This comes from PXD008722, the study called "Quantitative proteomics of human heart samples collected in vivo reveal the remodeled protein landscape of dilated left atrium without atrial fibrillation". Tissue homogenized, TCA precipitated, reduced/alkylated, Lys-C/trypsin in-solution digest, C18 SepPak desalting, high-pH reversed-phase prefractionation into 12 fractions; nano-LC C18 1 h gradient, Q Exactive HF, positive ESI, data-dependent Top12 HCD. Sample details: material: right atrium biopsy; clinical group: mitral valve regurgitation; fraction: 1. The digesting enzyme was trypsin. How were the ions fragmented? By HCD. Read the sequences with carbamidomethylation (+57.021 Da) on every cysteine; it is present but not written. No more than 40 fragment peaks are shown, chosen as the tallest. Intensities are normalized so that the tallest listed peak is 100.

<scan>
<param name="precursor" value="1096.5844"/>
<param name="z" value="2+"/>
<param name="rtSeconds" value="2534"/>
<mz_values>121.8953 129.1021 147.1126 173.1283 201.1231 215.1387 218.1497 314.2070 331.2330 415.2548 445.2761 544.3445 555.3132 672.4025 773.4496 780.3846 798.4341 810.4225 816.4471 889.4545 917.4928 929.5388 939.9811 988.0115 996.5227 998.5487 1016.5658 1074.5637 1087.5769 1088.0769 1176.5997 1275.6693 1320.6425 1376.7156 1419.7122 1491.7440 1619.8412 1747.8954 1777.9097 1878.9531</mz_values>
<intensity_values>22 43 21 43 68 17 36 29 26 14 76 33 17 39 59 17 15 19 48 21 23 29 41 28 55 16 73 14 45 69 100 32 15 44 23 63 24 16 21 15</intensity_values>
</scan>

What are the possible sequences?
TVLTGTKN[Deamidated]TVCSGVTGAVNLAK (99%)

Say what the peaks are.
147.1126 y1; 218.1497 y2; 331.2330 y3; 445.2761 y4; 544.3445 y5; 672.4025 y7; 773.4496 y8; 929.5388 y10; 1275.6693 y13; 1376.7156 y14; 1491.7440 y15; 1619.8412 y16; 810.4225 y16^2; 1777.9097 y18; 889.4545 y18^2; 1878.9531 y19; 939.9811 y19^2; 996.5227 y20^2; 201.1231 b2; 314.2070 b3; 415.2548 b4; 816.4471 b8; 917.4928 b9; 1016.5658 b10; 1176.5997 b11; 1320.6425 b13; 1419.7122 b14; 1747.8954 b18; 988.0115 b20^2; 129.1021 y1-18; 555.3132 b6-18; 798.4341 b8-18; 998.5487 b10-18; 780.3846 b16-18^2; 173.1283 a2; 1087.5769 parent-18^2; 1088.0769 parent-17^2; 215.1387 internal-LT

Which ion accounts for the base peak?
m/z 1176.5997 represents b11, namely the first 11 residues (TVLTGTKNTVC), charge 1+.

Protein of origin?
Perilipin-4 (PLIN4, Q96Q06), residues 361 to 382.

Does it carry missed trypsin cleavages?
Yes, 1; the enzyme did not cut after K7.

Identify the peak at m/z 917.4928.
m/z 917.4928 = b9; the first 9 residues (TVLTGTKNT), charge 1+.